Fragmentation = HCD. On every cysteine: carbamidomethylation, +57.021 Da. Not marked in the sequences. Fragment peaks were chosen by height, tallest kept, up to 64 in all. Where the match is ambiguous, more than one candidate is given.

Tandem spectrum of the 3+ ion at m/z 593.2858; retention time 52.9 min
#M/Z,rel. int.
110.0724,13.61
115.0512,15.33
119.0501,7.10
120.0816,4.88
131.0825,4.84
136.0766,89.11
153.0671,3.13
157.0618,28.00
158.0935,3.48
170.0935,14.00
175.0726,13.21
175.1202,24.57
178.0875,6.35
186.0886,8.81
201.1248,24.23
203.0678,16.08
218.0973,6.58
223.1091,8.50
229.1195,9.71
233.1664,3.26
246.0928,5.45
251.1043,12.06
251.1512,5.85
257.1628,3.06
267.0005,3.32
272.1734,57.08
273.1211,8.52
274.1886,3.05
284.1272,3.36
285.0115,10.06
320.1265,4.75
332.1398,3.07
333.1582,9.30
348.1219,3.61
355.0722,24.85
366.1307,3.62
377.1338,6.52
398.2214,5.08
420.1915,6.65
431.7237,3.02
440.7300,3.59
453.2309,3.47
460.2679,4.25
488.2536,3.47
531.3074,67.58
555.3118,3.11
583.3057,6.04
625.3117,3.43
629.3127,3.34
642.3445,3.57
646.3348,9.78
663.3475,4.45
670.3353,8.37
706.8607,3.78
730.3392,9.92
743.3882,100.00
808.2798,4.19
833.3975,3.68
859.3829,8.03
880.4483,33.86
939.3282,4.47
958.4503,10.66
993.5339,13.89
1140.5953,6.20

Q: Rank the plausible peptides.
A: SDYSGQFLHPDAWVR (confident)

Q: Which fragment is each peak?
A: {"y1+": 175.12, "y2+": 274.19, "y3+": 460.27, "y4+": 531.31, "y5+": 646.33, "y6+": 743.39, "y7+": 880.45, "y7++": 440.73, "y8+": 993.53, "y9+": 1140.60, "y11++": 663.35, "y12++": 706.86, "b2+": 203.07, "b3+": 366.13, "y1-NH3+": 158.09, "y2-NH3+": 257.16, "y5-NH3+": 629.31, "y7-H2O++": 431.72, "b3-H2O+": 348.12, "a2+": 175.07, "internal GQ": 186.09, "internal YS-CO": 223.11, "internal YS": 251.10, "internal LH": 251.15, "internal SGQ": 273.12, "internal PDA": 284.13, "internal GQF": 333.16, "internal FLH": 398.22, "internal SGQF": 420.19, "Imm-H": 110.07, "Imm-F": 120.08, "Imm-Y": 136.08}

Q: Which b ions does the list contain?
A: b2 and b3.

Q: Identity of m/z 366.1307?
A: m/z: 366.1307 | Ion: b3+ | Description: the first 3 residues (SDY), charge 1+

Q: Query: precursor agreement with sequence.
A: Error +7.6 ppm vs. calculated m/z 593.2813.

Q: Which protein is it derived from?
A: Voltage-dependent calcium channel gamma-5 subunit (CACNG5, Q9UF02), residues 225 to 239.